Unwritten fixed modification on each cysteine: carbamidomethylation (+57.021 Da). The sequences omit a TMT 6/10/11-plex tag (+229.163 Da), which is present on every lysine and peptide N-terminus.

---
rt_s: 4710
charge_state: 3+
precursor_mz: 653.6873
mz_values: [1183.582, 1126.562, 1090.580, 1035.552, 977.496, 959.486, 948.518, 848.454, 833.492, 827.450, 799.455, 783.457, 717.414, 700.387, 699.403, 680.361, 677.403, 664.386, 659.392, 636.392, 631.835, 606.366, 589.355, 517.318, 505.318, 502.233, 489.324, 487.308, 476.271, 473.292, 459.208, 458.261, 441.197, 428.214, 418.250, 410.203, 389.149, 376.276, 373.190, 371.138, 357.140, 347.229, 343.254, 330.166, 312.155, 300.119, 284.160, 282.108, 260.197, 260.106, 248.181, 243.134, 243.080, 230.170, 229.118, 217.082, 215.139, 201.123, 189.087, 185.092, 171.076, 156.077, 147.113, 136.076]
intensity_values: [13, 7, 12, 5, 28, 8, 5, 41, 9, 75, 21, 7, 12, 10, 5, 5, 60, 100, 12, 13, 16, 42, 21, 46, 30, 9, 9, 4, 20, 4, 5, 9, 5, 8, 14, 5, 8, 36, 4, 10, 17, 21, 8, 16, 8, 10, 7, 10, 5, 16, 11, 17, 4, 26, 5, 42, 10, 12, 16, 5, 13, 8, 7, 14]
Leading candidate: STVFYPSDGVATEK
Match confidence: 0.99
Calculated mass: 1958.0403 Da; Error: -0.1 ppm; Backbone bonds with an ion: 12 of 13; Organism: Mus musculus; Termini: one end was not made by the enzyme; Residues the ladder does not order: S1-T2
Identified fragments:
- y1, 376.276
- y2, 505.318
- y3, 606.366
- y4, 677.403
- y6, 833.492
- y7, 948.518
- y8, 1035.552
- b2, 418.250
- b3, 517.318
- b4, 664.386
- b5, 827.450
- b8, 1126.562
- b9, 1183.582
- y2-H2O, 487.308
- y4-H2O, 659.392
- a3, 489.324
- a4, 636.392
- a5, 799.455
- internal-PS, 185.092
- internal-TV, 201.123
- internal-PSD-H2O, 282.108
- internal-PSD, 300.119
- internal-PSDG, 357.140
- immonium Y, 136.076
- tag ion, 230.170

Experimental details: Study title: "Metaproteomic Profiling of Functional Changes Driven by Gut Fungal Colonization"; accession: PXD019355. Organism: Mus musculus. Sample details: material: jejunal tissue. The proteins were cleaved with trypsin. Spectra from Orbitrap Fusion Lumos, fragmentation method HCD.